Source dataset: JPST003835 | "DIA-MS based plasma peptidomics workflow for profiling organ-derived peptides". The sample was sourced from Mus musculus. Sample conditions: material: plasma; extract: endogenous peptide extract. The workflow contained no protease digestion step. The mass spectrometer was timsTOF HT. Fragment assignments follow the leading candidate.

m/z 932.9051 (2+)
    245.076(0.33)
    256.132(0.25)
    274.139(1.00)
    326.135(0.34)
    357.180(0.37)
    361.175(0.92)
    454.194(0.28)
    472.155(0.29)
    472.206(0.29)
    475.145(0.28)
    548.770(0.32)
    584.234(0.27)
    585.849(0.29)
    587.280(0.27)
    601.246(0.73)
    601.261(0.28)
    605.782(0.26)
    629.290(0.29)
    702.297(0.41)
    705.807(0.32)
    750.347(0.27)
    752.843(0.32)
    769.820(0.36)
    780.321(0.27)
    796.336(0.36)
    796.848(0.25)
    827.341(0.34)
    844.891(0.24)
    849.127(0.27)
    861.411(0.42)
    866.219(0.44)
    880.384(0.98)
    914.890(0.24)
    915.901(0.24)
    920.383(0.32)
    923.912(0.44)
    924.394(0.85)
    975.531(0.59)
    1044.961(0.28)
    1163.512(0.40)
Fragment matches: y3 (274.139), y4 (361.175), y11 (1163.512), b2 (245.076), b4 (472.206), b5 (601.246), b6 (702.297), b14²⁺ (796.336), b16²⁺ (880.384), y3-H2O (256.132), b3-H2O (326.135), b4-H2O (454.194), prec-H2O²⁺ (923.912), prec-NH3²⁺ (924.394)
Peptide call: EDVQETDTSQKDQSPAS (prob. 90%)
Theoretical neutral mass: 1863.7970 Da | Precursor error: -0.7 ppm | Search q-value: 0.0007 | Precursor neutral mass: 1863.796 Da | Stretches of unproven order: E1-D2, V3-Q4, D7-Q13, P15-A16